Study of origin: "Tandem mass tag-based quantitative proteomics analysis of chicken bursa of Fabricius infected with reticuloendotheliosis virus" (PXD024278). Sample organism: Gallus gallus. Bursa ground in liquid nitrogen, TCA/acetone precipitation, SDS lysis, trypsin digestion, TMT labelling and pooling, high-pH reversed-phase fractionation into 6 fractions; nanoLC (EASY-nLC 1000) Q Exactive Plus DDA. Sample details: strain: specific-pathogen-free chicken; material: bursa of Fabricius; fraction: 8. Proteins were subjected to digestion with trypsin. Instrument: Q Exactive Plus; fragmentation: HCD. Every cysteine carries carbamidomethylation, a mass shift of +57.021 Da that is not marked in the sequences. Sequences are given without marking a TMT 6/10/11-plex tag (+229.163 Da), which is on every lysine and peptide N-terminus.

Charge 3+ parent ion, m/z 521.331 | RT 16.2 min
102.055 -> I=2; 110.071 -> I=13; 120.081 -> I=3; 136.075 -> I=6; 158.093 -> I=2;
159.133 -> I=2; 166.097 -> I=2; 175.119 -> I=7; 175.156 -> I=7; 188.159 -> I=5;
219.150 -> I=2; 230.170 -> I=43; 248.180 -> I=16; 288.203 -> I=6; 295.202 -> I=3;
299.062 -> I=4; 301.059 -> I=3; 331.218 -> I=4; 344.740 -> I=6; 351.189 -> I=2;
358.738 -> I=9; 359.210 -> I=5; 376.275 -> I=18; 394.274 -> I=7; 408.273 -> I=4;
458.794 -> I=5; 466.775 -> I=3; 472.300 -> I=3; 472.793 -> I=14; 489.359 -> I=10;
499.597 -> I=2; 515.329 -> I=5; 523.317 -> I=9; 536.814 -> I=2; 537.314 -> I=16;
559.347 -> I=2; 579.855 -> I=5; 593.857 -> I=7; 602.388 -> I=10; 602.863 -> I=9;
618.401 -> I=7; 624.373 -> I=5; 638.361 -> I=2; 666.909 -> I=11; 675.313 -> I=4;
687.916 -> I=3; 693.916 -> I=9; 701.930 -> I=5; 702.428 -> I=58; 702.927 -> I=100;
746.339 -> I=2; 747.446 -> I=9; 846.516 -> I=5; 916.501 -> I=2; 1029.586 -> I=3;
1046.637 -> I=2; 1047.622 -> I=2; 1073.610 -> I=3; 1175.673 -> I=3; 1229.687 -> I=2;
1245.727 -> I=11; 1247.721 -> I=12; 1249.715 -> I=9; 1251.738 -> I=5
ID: EKVEELK
Confidence: 0.99
Runners-up: none
Mods: only the fixed ones | Calculated monoisotopic mass: 1560.9695 Da | Explained intensity: 30% | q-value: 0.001 | Order taken from the database: none
Explained peaks: 102.055 [E immonium]; 230.170 [whole tag]; 331.218 [a1]; 358.738 [b2 2+]; 359.210 [b1]; 376.275 [y1]; 408.273 [b3 2+]; 472.793 [b4 2+]; 489.359 [y2]; 515.329 [precursor-H2O 3+]; 537.314 [b5 2+]; 593.857 [b6 2+]; 602.388 [y6 2+]; 618.401 [y3]; 747.446 [y4]; 846.516 [y5]